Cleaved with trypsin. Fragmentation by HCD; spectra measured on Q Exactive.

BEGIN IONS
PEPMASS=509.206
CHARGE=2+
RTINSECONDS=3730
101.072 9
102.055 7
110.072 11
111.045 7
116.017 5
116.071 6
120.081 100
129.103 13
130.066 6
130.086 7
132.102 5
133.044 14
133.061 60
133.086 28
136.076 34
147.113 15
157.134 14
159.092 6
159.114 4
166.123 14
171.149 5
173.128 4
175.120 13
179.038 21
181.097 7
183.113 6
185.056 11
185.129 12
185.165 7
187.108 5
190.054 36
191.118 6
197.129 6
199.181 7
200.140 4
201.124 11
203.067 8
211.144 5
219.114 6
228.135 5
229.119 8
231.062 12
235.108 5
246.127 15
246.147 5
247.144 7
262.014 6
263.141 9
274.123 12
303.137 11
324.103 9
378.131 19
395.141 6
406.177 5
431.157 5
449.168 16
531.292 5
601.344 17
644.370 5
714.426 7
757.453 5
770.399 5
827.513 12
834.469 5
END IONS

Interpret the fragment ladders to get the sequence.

The precursor has m/z 509.206 and charge 2+, which gives a neutral mass of 1016.397 Da.

y ions: C-terminus first, starting mass water plus a proton (19.018):
y1 133.061: +114.043 = N
y2 246.147: +113.086 = L/I
y3 406.177: +160.030 = C(+57.02)
Gap between the last y ion and the whole peptide (MH+): 611.23 = an unassigned stretch

b ions in order from the N-terminus, measured from a proton (1.007):
b2 231.062: +230.055 = tentatively D + D
b3 378.131: +147.069 = F
b4 449.168: +71.037 = A

The complement of y 406.177 lies 163.07 from b 449.168: Y

From these steps alone: (230.055 Da)FAYC(cam)LN. L stands for leucine or isoleucine, which have the same mass.

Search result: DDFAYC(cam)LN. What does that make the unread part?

- DD: calculated 230.054, observed 230.055
The peptide's calculated mass is 1016.391 Da.

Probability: 99%
Assigned peaks:
imm(F): 120.081
imm(C(cam)): 133.044
y(1)+: 133.061
imm(Y): 136.076
a(2)+: 203.067
y(2)-H2O+: 228.135
y(2)-NH3+: 229.119
b(2)+: 231.062
y(2)+: 246.147
b(3)+: 378.131
internal AYC(cam): 395.141
y(3)+: 406.177
b(4)-H2O+: 431.157
b(4)+: 449.168